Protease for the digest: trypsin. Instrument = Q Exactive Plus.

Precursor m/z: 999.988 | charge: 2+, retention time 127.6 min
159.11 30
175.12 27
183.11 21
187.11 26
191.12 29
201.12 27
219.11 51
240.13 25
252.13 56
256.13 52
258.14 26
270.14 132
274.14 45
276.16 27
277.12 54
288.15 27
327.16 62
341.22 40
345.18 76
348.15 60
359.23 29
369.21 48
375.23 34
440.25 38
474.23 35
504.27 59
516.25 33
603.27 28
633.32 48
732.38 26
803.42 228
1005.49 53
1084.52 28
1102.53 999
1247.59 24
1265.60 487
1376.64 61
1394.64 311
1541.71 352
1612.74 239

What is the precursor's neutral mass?
Applying (m/z − 1.00728) × 2 yields 1997.961 Da.

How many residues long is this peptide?
Residues: 18.

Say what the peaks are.
175.12 = y(1), 276.16 = y(2), 375.23 = y(3), 504.27 = y(4), 633.32 = y(5), 732.38 = y(6), 803.42 = y(7), 1005.49 = y(9), 1102.53 = y(10), 1265.60 = y(11), 1394.64 = y(12), 1541.71 = y(13), 1612.74 = y(14), 201.12 = b(2), 288.15 = b(3), 1084.52 = y(10)-H2O, 1247.59 = y(11)-H2O, 1376.64 = y(12)-H2O, 183.11 = b(2)-H2O, 270.14 = b(3)-H2O, 369.21 = b(4)-H2O, 440.25 = b(5)-H2O, 159.11 = internal SV-CO, 187.11 = internal SV, 191.12 = internal AF-CO, 219.11 = internal AF, 240.13 = internal SVA-H2O, 256.13 = internal SSV-H2O, 258.14 = internal SVA, 274.14 = internal SSV, 277.12 = internal FE, 345.18 = internal SSVA, 348.15 = internal AFE

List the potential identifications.
LSSVAFEYPSDAVEEVTR 99%

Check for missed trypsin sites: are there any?
Zero missed sites.

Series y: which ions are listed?
y1, y2, y3, y4, y5, y6, y7, y9, y10, y11, y12, y13 and y14.